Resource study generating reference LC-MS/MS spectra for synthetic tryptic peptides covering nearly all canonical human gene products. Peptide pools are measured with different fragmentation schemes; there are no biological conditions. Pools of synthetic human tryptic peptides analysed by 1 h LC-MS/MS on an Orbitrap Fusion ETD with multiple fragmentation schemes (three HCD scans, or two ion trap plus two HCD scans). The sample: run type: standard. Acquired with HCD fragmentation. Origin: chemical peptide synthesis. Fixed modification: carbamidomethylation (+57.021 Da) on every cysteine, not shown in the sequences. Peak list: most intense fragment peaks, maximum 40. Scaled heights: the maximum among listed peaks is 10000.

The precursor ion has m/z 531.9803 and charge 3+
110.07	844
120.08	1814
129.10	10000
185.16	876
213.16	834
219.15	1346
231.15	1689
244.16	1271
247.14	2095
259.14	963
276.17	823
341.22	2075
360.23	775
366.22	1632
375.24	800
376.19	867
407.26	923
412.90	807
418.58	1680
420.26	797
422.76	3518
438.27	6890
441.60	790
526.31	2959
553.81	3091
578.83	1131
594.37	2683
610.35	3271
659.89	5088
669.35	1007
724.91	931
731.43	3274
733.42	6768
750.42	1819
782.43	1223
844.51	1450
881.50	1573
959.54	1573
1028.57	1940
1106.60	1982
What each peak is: y2 = 244.16; y3 = 341.22; y4 = 438.27; y5 = 594.37; y6 = 731.43; y6^2 = 366.22; y7^2 = 422.76; y8 = 959.54; y9 = 1106.60; y9^2 = 553.81; y10^2 = 610.35; y11^2 = 659.89; y12^2 = 733.42; b2 = 276.17; b3 = 375.24; b6 = 750.42; b9^2 = 578.83; y1-18 = 129.10; y4-18 = 420.26; y12-17^2 = 724.91; b2-17 = 259.14; prec-17^3 = 526.31; internal VI-28 = 185.16; internal VI = 213.16; internal FV-28 = 219.15; internal FV = 247.14; internal FVI = 360.23; internal IFD = 376.19; H immonium = 110.07; F immonium = 120.08
Peptide: KFVIFDLHRPPPK, very strong, 99%
Modifications: none
Chemical formula: C78H120N20O16
Calculated mass: 1592.9191 Da
Precursor error: -0.0 ppm
Matched intensity: 85%
Precursor neutral mass: 1592.919 Da